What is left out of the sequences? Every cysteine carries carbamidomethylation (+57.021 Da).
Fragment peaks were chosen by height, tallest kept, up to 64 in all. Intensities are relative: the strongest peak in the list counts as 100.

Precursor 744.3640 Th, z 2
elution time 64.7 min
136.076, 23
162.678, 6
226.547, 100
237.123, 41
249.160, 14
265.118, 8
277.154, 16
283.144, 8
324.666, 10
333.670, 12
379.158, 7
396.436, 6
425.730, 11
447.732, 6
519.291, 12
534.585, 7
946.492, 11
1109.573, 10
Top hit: TYNYEQAVLQMK (prob. 90%)
Chemical formula: C66H102N16O21S
Monoisotopic mass: 1486.7126 Da
Intensity explained: 36%
From protein: Methylthioribose-1-phosphate isomerase (mtnA, A0A1M7RUE6)
Residues: 72-83
Protein's organism: Fervidobacterium gondwanense
Fragment ions:
136.076, 23 Imm-Y
162.678, 6 unknown
226.547, 100 unknown
237.123, 41 a2
249.160, 14 unknown
265.118, 8 b2
277.154, 16 unknown
283.144, 8 unknown
324.666, 10 unknown
333.670, 12 unknown
379.158, 7 b3
396.436, 6 unknown
425.730, 11 unknown
447.732, 6 unknown
519.291, 12 y4
534.585, 7 unknown
946.492, 11 y8
1109.573, 10 y9

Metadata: The sample under study is from Fervidobacterium gondwanense DSM 13020. Sample conditions: strain: DSM 13020; genome: CP126501. enzyme=trypsin. The mass spectrometer used for acquisition was Orbitrap Exploris 480.